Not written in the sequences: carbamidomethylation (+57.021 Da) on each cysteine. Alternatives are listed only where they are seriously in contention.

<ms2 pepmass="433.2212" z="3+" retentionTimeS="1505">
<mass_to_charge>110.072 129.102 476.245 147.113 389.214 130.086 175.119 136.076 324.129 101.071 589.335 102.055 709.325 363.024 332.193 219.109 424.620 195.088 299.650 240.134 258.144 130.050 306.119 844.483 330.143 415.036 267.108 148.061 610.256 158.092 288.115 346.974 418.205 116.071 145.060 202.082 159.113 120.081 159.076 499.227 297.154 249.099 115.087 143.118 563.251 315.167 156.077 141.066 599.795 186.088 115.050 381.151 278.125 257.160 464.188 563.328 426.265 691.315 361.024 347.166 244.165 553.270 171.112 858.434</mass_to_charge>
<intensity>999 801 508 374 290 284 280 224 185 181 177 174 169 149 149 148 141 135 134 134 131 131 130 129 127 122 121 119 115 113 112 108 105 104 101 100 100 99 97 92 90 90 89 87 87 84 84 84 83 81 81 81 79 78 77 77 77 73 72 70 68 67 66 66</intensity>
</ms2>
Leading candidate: VGEHGTQLSGGQK, almost certain, 99%
Error: -0.4 ppm; Neutral mass: 1296.642 Da
Fragment matches: 101.071 [imm. Q] | 102.055 [imm. E] | 110.072 [imm. H] | 115.050 [internal-GG] | 129.102 [a2+] | 130.086 [y1-NH3+] | 141.066 [internal-GT-H2O] | 145.060 [internal-SG] | 147.113 [y1+] | 158.092 [internal-GQ-CO] | 159.076 [internal-GT] | 186.088 [internal-GQ] | 195.088 [internal-HG] | 202.082 [internal-SGG] | 249.099 [internal-EH-H2O] | 257.160 [y2-H2O+] | 258.144 [a3+] | 267.108 [internal-EH] | 306.119 [internal-GEH-H2O] | 315.167 [y3-NH3+] | 324.129 [internal-GEH] | 330.143 [internal-SGGQ] | 332.193 [y3+] | 381.151 [internal-GEHG] | 389.214 [y4+] | 476.245 [y5+] | 563.251 [b6-H2O+] | 589.335 [y6+] | 599.795 [y12++] | 691.315 [b7-H2O+] | 709.325 [b7+] | 858.434 [y9-NH3+]

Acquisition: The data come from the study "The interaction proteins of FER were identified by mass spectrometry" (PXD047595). Taxonomy: Arabidopsis thaliana. Recorded for this sample: genotype: FER-GFP transgenic; treatment: FER-GFP pull-down. The proteins had been digested by trypsin. The spectra come from Q Exactive Plus, and fragmentation was by HCD.